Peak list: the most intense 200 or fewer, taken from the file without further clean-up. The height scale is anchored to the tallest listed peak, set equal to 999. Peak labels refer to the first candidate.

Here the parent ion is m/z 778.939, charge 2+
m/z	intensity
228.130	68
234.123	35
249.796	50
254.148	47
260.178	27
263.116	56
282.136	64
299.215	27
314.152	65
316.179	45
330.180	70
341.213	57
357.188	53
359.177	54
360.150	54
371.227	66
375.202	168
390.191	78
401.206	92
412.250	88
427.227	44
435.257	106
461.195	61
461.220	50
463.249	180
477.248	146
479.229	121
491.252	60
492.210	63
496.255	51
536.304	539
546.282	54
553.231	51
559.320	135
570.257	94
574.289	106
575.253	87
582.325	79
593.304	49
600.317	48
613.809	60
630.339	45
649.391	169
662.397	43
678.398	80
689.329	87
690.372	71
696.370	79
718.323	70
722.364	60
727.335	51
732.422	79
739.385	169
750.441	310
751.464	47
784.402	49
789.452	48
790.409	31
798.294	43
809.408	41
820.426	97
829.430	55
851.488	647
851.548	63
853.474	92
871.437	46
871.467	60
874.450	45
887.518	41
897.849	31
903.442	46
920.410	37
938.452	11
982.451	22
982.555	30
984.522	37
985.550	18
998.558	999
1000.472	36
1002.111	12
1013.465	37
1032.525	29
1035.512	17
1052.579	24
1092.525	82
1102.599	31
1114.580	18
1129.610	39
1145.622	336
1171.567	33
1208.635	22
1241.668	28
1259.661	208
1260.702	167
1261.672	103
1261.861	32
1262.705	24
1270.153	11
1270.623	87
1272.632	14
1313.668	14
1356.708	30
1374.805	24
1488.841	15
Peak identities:
998.558 → y8
851.488 → y7
536.304 → y4
1145.622 → y9
750.441 → y6
1259.661 → y10
649.391 → y5
375.202 → int. LNF
559.320 → b5
412.250 → b4
732.422 → y6-H2O
371.227 → y3-H2O
491.252 → int. TLFE
630.339 → y10²⁺
790.409 → b7-NH3
1241.668 → y10-H2O
Putative peptide: ALLNFFTTLFELK, probability 0.99
Chemical formula: C77H117N15O19
Calculated monoisotopic mass: 1555.8650 Da
Share of listed intensity explained: 44%
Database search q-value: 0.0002
Stretches of unproven order: A1-L3, F10-K13

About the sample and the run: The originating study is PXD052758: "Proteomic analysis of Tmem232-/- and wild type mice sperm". The sample derives from Mus musculus. Sample conditions: material: sperm from caudal epididymis; time: 8 weeks old; multiplexed genotypes: Tmem232 knockout and wild type. Proteins were proteolysed with trypsin. Data were collected on timsTOF Pro. The peak lists were processed by MaxQuant, which moves fragments of known charge to their 1+ m/z.